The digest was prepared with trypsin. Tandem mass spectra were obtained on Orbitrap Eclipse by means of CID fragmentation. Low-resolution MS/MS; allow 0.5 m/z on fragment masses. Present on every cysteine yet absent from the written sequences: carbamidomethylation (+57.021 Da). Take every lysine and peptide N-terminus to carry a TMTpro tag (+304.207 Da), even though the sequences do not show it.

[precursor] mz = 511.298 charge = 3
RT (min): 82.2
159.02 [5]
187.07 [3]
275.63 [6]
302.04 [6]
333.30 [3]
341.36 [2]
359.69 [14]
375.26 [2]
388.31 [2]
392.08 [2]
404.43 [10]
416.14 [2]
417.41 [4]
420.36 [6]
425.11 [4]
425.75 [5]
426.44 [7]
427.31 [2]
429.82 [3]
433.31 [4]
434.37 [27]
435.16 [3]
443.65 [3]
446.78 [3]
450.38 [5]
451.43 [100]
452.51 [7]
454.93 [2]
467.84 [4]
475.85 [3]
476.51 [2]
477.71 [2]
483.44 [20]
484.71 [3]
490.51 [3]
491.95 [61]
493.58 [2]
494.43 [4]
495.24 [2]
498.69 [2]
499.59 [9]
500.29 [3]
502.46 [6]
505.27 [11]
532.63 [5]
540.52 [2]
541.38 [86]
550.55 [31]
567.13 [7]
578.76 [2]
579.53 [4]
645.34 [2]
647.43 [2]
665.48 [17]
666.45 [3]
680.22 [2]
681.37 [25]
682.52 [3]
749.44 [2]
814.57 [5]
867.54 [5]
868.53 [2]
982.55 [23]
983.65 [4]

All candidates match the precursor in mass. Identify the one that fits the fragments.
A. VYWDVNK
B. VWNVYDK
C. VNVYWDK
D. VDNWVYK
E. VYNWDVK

E
For the b and y ions, the match counts are 5 for A, 2 for B, 2 for C, 3 for D and 12 for E.

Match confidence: 99%
Identified fragments: 159.02: imm(W), 404.43: b1, 426.44: y4^2+, 434.37: b4^2+ or y1-NH3, 451.43: y1, 452.51: y1 M+1, 483.44: y5^2+, 491.95: b5^2+, 505.27: precursor-H2O^3+, 541.38: b6^2+, 550.55: y2, 647.43: y3-H2O, 665.48: y3, 666.45: y3 M+1, 681.37: b3, 682.52: b3 M+1, 867.54: b4, 868.53: b4 M+1, 982.55: b5, 983.65: b5 M+1